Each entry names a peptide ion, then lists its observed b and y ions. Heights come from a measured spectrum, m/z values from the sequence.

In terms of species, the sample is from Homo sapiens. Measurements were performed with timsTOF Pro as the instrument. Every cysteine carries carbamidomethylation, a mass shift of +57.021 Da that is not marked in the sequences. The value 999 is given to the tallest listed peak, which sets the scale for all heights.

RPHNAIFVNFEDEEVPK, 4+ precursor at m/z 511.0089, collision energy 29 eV
244.17 567 y2
254.16 441 b2
288.65 999 b5^2
343.23 540 y3
345.20 207 b6^2
391.22 315 b3
418.73 630 b7^2
468.26 927 b8^2
472.28 414 y4
505.26 675 b4
525.29 549 b9^2
576.30 621 b5
601.32 432 y5
689.38 999 b6
716.35 243 y6
836.45 603 b7
845.39 540 y7
935.52 270 b8
992.46 531 y8

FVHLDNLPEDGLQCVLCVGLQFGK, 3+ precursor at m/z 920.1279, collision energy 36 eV
351.20 840 y3
384.20 356 b3
420.22 477 b7^2
454.74 454 y8^2
479.26 431 y4
497.29 469 b4
511.28 454 y9^2
560.81 749 y10^2
590.79 620 b10^2
592.35 522 y5
612.31 340 b5
619.30 757 b11^2
640.83 636 y11^2
649.37 939 y6
675.84 515 b12^2
704.86 553 y12^2
726.36 431 b6
739.87 477 b13^2
748.44 265 y7
761.40 356 y13^2
819.88 356 b14^2
839.44 855 b7
847.42 212 y15^2
869.42 204 b15^2
908.47 568 y8
911.94 348 y16^2
925.96 651 b16^2
936.49 235 b8
960.47 825 y17^2
1005.97 174 b17^2
1021.55 999 y9
1084.02 598 b19^2
1120.62 76 y10
1140.56 348 b20^2
1180.56 469 b10
1204.59 303 b21^2
1237.58 416 b11
1280.65 227 y11
1350.67 424 b12
1478.73 83 b13

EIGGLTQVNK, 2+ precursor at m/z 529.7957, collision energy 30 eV
261.16 898 y2
360.22 259 y3
488.28 386 y4
589.33 721 y5
702.41 70 y6
759.44 164 y7
816.46 999 y8

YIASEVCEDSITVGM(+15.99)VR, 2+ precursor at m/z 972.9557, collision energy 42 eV
277.15 707 b2
348.19 333 b3
421.22 455 y3
435.22 390 b4
478.24 999 y4
564.27 106 b5
577.31 495 y5
663.33 374 b6
678.36 682 y6
791.44 203 y7
823.37 341 b7
878.48 414 y8
993.50 317 y9
1154.47 317 b10
1267.55 81 b11
1282.58 300 y11
1381.65 195 y12
1510.69 171 y13
1597.72 366 y14

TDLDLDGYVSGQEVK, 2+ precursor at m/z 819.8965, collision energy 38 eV
375.22 612 y3
445.19 762 b4
560.30 487 y5
647.34 262 y6
673.30 999 b6
730.33 662 b7
746.40 549 y7
893.39 500 b8
966.49 137 y9
992.46 587 b9
1081.52 887 y10

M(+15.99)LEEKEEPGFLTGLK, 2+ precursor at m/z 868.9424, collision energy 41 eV
261.13 698 b2
317.22 753 y3
390.17 944 b3
531.35 630 y5
647.31 630 b5
678.42 643 y6
776.35 712 b6
832.49 999 y8
905.39 329 b7